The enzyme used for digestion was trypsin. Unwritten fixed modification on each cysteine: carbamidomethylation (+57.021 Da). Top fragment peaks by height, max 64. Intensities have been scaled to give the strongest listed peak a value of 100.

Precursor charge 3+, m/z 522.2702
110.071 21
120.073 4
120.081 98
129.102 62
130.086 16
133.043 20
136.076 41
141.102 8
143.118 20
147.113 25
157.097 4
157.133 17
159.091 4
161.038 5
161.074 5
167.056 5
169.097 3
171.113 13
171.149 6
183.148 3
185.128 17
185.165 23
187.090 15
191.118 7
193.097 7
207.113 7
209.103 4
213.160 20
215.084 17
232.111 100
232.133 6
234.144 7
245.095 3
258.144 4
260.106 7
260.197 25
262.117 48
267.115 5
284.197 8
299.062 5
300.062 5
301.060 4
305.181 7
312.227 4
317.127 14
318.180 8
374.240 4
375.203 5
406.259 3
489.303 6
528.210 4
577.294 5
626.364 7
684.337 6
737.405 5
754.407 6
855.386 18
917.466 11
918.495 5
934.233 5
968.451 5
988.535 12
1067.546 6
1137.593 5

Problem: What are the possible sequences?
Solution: CVGLFAYQHAIASK
Confidence: 99%
Could also be: none in contention

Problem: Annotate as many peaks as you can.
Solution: y1 at 147.113 | y2 at 234.144 | y3 at 305.181 | y5 at 489.303 | y6 at 626.364 | b2 at 260.106 | b3 at 317.127 | y1-H2O at 129.102 | y1-NH3 at 130.086 | a1 at 133.043 | a2 at 232.111 | internal GL-CO at 143.118 | internal VG at 157.097 | internal AI-CO at 157.133 | internal GL at 171.113 | internal AI at 185.128 | internal HA at 209.103 | internal GLF at 318.180 | H immonium at 110.071 | F immonium at 120.081 | Y immonium at 136.076

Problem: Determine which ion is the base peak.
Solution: What appears at m/z 232.111 is a2, namely the first 2 residues (CV), charge 1+, minus CO.